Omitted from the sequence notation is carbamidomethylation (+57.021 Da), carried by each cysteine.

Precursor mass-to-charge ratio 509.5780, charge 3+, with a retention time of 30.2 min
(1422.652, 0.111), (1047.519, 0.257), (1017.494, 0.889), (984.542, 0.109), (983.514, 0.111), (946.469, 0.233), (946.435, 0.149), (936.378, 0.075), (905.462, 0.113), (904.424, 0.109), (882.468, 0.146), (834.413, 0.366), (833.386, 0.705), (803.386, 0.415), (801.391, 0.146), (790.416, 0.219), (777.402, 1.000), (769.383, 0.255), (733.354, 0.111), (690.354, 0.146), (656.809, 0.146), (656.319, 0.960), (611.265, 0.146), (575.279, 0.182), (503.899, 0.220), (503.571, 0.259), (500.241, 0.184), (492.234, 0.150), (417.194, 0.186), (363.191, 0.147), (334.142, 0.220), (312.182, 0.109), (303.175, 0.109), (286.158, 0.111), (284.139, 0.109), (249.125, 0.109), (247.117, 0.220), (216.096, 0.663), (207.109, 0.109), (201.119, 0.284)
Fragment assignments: 363.191 -> y3; 500.241 -> y4; 833.386 -> y7; 417.194 -> y7++; 946.469 -> y8; 1047.519 -> y9; 656.319 -> y11++; 216.096 -> b2; 769.383 -> y7-CH4SO; 882.468 -> y8-CH4SO; 983.514 -> y9-CH4SO; 503.571 -> p-H2O+++; 503.899 -> p-NH3+++; 334.142 -> int SVM[+15.9949]
Best hit: NTYTTLSVM[+15.9949]HSEK 0.99
Modifications: oxidation on M9
Formula: C64H103N17O24S
Precursor error: +2.6 ppm
Bonds covered: 6 of 12
Source protein: Hemoglobin subunit beta-4 (HBB4, C1BF45)
Organism: Oncorhynchus mykiss

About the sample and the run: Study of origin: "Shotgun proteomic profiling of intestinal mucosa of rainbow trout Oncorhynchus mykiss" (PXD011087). Sample source (organism): Oncorhynchus mykiss. Proteins were cut into peptides with trypsin. The instrument in this experiment was TripleTOF 5600.